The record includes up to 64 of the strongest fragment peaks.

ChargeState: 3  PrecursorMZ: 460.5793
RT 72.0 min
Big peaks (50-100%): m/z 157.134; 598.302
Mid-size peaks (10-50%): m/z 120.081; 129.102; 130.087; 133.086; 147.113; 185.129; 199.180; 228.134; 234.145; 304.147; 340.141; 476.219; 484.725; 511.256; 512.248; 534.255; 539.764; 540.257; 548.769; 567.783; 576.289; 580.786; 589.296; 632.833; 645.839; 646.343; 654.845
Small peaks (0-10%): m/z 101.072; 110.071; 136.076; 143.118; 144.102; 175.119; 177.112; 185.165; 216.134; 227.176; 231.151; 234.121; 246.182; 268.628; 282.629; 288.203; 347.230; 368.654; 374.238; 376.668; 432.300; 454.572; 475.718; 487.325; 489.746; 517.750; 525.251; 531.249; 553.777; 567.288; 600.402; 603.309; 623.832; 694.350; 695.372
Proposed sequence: ALVQNDTLLQVK and a calcium ion in place of two protons (+37.947 Da), position not fixed by the fragments (90%)
Protein: Histone H1.10 (H1-10, Q92522); Position in protein: 95-106
Peak annotations:
101.07,imm. Q
129.10,y1-H2O
130.09,y1-NH3
147.11,y1
157.13,a2
185.13,b2
199.18,int(LL-CO)
227.18,int(LL)
228.13,int(VQ)
246.18,y2
374.24,y3
454.57,prec-H2O+++
487.33,y4
539.76,y9-H2O++
540.26,y9-NH3++
548.77,y9++
589.30,y10-H2O++
598.30,y10++
600.40,y5
645.84,y11-H2O++
646.34,y11-H2O++ isotope
654.85,y11++

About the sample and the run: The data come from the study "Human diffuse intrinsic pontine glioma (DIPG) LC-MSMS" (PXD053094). The sample comes from Homo sapiens. Digested with trypsin. Tandem mass spectra were obtained on Q Exactive HF by means of HCD fragmentation.